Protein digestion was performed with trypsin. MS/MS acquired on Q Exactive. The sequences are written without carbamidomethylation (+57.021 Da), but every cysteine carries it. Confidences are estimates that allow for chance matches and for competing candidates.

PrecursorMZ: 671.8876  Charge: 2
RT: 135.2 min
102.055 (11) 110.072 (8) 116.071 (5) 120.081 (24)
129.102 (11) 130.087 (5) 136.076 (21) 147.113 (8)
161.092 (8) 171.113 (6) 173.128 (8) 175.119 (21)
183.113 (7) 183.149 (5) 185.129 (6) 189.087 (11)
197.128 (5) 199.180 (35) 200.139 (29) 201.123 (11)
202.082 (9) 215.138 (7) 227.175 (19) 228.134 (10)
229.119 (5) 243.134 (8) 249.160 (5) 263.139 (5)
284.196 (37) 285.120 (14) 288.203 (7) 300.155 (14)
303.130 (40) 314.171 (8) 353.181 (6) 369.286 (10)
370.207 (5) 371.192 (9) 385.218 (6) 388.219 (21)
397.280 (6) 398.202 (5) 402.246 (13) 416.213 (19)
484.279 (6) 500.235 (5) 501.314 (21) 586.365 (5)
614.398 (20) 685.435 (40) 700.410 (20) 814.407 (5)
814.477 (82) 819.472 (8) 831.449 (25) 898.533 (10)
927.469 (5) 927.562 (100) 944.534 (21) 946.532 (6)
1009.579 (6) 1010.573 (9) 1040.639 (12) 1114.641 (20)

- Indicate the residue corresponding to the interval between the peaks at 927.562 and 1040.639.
  For a gap of 113.077, the match is leucine or isoleucine (L/I), with residue mass 113.084.

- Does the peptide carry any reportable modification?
  No modifications to list.

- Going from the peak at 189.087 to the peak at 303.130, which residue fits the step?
  That is a gap of 114.043, so it matches asparagine (N) (residue mass 114.043).

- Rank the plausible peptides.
  TSNIIEAIVNLR
Confidence: near certain

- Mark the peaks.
  927.562 y8, 814.477 y7, 303.130 b3, 685.435 y6, 284.196 internal AIV, 199.180 internal II-CO, 200.139 internal NI-CO, 175.119 y1, 501.314 y4, 388.219 a4, 614.398 y5, 227.175 internal II, 416.213 b4, 285.120 b3-H2O, 402.246 y3, 1040.639 y9, 102.055 imm E, 189.087 b2, 228.134 internal NI, 202.082 internal SN, 314.171 internal IEA, 161.092 a2, 243.134 internal IE, 288.203 y2, 215.138 internal IE-CO, 385.218 y3-NH3, 185.129 internal AI, 398.202 b4-H2O

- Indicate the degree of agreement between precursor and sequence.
  Calculated m/z: 671.8881; error: -0.7 ppm.

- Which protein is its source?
  4-hydroxyphenylpyruvate dioxygenase (hpda, A0A8C4GVK9), residues 272 to 283.

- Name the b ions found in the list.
  b2, b3 and b4.

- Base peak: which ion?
  m/z 927.562 is identified as y8, representing the last 8 residues (IEAIVNLR), charge 1+.